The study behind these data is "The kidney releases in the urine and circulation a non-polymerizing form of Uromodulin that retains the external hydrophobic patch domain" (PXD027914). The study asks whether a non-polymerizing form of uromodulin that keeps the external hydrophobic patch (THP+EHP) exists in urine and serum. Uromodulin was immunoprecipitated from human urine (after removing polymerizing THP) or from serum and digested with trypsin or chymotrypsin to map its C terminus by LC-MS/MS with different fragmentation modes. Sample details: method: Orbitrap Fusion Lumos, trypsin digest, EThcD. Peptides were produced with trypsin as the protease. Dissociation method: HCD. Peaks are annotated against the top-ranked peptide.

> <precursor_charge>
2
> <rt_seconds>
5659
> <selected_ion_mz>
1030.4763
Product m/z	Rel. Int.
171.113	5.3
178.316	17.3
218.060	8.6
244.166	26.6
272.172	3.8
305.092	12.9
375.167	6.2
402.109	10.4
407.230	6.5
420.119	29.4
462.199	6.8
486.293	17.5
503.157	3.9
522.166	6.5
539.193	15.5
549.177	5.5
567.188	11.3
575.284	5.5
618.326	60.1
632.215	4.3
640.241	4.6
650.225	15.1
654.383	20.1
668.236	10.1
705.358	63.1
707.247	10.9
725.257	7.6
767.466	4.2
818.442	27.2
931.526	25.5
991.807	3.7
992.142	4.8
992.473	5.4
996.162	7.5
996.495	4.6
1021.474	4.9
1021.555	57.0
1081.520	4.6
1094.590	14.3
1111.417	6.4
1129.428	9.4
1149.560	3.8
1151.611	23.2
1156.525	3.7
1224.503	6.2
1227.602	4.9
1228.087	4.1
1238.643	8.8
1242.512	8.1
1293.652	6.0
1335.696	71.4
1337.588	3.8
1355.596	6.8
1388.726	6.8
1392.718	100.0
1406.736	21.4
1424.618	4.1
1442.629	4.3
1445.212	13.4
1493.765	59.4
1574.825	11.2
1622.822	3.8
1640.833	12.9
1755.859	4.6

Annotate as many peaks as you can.
| m/z | ion |
|---|---|
| 244.166 | y2 |
| 407.230 | y3 |
| 618.326 | y5 |
| 705.358 | y6 |
| 818.442 | y7 |
| 931.526 | y8 |
| 1094.590 | y9 |
| 1151.611 | y10 |
| 1238.643 | y11 |
| 1335.696 | y12 |
| 1392.718 | y13 |
| 1493.765 | y14 |
| 1640.833 | y15 |
| 1755.859 | y16 |
| 218.060 | b2 |
| 305.092 | b3 |
| 420.119 | b4 |
| 567.188 | b5 |
| 668.236 | b6 |
| 725.257 | b7 |
| 1129.428 | b11 |
| 1242.512 | b12 |
| 1355.596 | b13 |
| 1442.629 | b14 |
| 1622.822 | y15-H2O |
| 402.109 | b4-H2O |
| 549.177 | b5-H2O |
| 650.225 | b6-H2O |
| 707.247 | b7-H2O |
| 1111.417 | b11-H2O |
| 1224.503 | b12-H2O |
| 1337.588 | b13-H2O |
| 1424.618 | b14-H2O |
| 539.193 | a5 |
| 640.241 | a6 |
| 1021.474 | precursor-H2O^2 |
| 375.167 | internal-PNY |
| 462.199 | internal-SPNY |

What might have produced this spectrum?
C[+57.0215]GSN[+0.9840]FTGPSGYIISPNYPK
Match probability: 0.99
Competing matches: none close

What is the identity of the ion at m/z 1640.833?
Peak at m/z 1640.833, assigned y15: the last 15 residues (FTGPSGYIISPNYPK), charge 1+.

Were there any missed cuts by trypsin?
None were missed.